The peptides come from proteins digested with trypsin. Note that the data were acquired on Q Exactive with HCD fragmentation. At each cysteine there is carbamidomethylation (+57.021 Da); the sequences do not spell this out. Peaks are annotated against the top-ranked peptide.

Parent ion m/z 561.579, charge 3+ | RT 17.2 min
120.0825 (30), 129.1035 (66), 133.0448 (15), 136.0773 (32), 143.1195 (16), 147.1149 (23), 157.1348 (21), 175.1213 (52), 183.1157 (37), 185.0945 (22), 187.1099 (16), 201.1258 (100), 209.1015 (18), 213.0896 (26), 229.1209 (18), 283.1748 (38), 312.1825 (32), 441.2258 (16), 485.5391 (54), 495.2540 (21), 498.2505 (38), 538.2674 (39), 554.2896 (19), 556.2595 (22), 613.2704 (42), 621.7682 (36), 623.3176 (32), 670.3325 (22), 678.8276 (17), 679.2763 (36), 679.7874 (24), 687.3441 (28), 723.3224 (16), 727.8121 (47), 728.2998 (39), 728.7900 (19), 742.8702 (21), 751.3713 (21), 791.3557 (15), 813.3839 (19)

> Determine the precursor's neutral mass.
1681.715 Da; that is (m/z − 1.00728) times 3.

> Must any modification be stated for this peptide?
Yes, this peptide has deamidation on N10.

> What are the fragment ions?
175.1213 -> y1, 312.1825 -> y2, 441.2258 -> y3, 498.2505 -> y4, 613.2704 -> y5, 621.7682 -> y10(2+), 679.2763 -> y11(2+), 727.8121 -> y12(2+), 485.5391 -> y12(3+), 229.1209 -> b2, 201.1258 -> a2, 120.0825 -> immonium F, 133.0448 -> immonium C(cam)

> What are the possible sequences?
EVPDACFNHN(deam)GEHR - 98%